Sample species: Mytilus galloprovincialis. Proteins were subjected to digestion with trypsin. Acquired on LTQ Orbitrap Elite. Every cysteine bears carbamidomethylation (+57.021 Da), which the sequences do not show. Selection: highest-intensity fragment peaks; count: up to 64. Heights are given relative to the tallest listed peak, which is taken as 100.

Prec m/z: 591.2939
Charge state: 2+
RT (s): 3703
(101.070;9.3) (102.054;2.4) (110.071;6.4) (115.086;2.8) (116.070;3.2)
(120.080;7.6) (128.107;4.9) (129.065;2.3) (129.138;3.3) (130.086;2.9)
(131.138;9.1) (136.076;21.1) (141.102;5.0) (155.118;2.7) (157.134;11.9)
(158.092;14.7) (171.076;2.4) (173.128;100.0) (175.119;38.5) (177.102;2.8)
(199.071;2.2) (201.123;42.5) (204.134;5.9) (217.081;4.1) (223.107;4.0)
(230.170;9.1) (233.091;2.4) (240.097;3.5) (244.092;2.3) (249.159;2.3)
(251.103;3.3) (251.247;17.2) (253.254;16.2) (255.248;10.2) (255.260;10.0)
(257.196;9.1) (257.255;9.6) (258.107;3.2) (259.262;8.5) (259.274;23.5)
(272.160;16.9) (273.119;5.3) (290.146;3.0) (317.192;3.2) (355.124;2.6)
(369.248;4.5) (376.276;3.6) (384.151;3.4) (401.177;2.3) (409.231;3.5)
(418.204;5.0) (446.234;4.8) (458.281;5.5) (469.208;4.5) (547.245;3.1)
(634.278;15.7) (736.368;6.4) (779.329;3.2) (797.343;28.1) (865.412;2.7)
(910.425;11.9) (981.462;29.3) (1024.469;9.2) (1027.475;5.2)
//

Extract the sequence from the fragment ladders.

Given a precursor m/z of 591.2939 and a charge of 2+, the neutral mass equals 1180.573 Da.

y ladder as read from the C-terminus, with water plus a proton (19.018) as the base:
y1 175.119: +156.101 = R
y2 290.146: +115.027 = D
y3 418.204: +128.058 = Q
y4 547.245: +129.041 = E
y5 634.278: +87.033 = S
y6 797.343: +163.065 = Y
y7 910.425: +113.082 = L/I
y8 981.462: +71.037 = A
From the final y ion to the whole peptide (MH+): 200.12 = perhaps L/I + S, or T + V (order unknown)

b series, read from the N-terminus, starting from a proton (1.007):
b2 201.123: +200.116 = perhaps L/I + S, or T + V (order unknown)
b3 272.160: +71.037 = A

Partial sequence: [gap 200.116]ALYSEQDR. I and L are not distinguished.

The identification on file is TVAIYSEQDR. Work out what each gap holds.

The gap of 200.116 is TV, calculated 200.116.
Total: 1180.572 Da calculated, 1180.573 Da from the precursor.

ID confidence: firm, 99%
Fragment annotation: {"101.070": "Q immonium", "102.054": "E immonium", "136.076": "Y immonium", "158.092": "y1-NH3", "173.128": "a2", "175.119": "y1", "199.071": "SE-H2O internal", "201.123": "b2", "217.081": "SE internal", "223.107": "YS-CO internal", "233.091": "YS-H2O internal", "240.097": "EQ-H2O internal", "244.092": "QD internal", "251.103": "YS internal", "258.107": "EQ internal", "272.160": "b3", "273.119": "y2-NH3", "290.146": "y2", "401.177": "y3-NH3", "418.204": "y3", "547.245": "y4", "634.278": "y5", "779.329": "y6-H2O", "797.343": "y6", "910.425": "y7", "981.462": "y8"}